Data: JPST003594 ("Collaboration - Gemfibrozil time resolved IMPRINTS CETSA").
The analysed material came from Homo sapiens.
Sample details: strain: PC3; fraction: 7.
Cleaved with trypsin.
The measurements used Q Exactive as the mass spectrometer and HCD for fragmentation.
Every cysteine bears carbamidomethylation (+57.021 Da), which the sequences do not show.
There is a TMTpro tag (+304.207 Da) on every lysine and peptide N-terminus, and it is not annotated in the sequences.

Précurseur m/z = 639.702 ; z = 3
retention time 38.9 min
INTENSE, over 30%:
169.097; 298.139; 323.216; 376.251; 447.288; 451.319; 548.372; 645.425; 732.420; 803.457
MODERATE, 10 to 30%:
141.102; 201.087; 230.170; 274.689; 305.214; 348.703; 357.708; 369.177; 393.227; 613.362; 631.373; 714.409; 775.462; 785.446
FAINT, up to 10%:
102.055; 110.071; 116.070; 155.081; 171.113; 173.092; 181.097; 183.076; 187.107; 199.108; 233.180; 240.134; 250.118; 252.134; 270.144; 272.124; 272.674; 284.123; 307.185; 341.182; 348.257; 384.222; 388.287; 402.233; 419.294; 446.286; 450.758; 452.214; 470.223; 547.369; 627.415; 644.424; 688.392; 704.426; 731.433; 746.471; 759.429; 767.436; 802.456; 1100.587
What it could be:
1) AAPSTAPAEATPPK	very high, 99%
Mods: only the fixed ones
Chemical formula: C73[13C]14H143N17[15N]4O26
Calculated monoisotopic mass: 1916.0864 Da
Intensity explained: 86%
Bonds covered: 10 of 13
Source protein: BAG family molecular chaperone regulator 3 (BAG3, O95817)
Residues: 396-409
Observed mass: 1916.084 Da
Order taken from the database: P3-S4, P7-E9
Assignments: 102.055 (imm. E), 141.102 (internal AP-CO), 155.081 (internal TA-H2O), 169.097 (internal AP), 171.113 (internal TP-CO), 173.092 (internal TA), 181.097 (internal TP-H2O), 183.076 (internal AE-H2O), 199.108 (internal TP), 201.087 (internal AE), 240.134 (internal APA), 252.134 (internal TAP-H2O), 270.144 (internal TAP), 272.124 (internal AEA), 274.689 (y2^2), 298.139 (internal PAE), 305.214 (tag ion), 323.216 (y3^2), 341.182 (internal TAPA), 348.257 (a1), 369.177 (internal APAE), 376.251 (b1), 419.294 (a2), 447.288 (b2), 451.319 (y1), 470.223 (internal PAEAT), 548.372 (y2), 613.362 (b4-H2O), 627.415 (y3-H2O), 631.373 (b4), 645.425 (y3), 704.426 (a5), 714.409 (b5-H2O), 732.420 (b5), 746.471 (y4), 775.462 (a6), 785.446 (b6-H2O), 803.457 (b6), 1100.587 (b9)